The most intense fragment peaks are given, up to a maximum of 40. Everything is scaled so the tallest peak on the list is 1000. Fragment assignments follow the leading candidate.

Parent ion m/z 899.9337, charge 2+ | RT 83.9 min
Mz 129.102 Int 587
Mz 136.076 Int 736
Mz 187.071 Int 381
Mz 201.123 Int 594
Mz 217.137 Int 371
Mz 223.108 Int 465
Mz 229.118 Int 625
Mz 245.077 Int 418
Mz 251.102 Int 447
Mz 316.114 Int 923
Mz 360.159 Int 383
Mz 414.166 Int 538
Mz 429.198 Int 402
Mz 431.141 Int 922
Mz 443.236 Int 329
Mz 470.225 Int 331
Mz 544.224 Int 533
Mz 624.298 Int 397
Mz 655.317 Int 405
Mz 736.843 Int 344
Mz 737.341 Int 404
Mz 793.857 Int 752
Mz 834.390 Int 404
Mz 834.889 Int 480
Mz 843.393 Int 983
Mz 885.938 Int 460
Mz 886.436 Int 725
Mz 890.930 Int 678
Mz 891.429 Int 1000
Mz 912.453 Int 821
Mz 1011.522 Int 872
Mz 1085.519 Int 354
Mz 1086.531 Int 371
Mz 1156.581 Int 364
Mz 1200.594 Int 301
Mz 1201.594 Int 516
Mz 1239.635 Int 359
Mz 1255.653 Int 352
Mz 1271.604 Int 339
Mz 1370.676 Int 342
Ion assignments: no ion series assigned
Assignment: no reliable match
Precursor neutral mass: 1797.853 Da

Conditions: Biological source: Mus musculus. Sample conditions: strain: Min6; material: pancreatic beta cell line cells; treatment: anti-Flag pull-down; extract: Flag immunoprecipitation eluate. Proteolysis: trypsin. The measurements used Orbitrap Fusion Lumos as the mass spectrometer and HCD for fragmentation.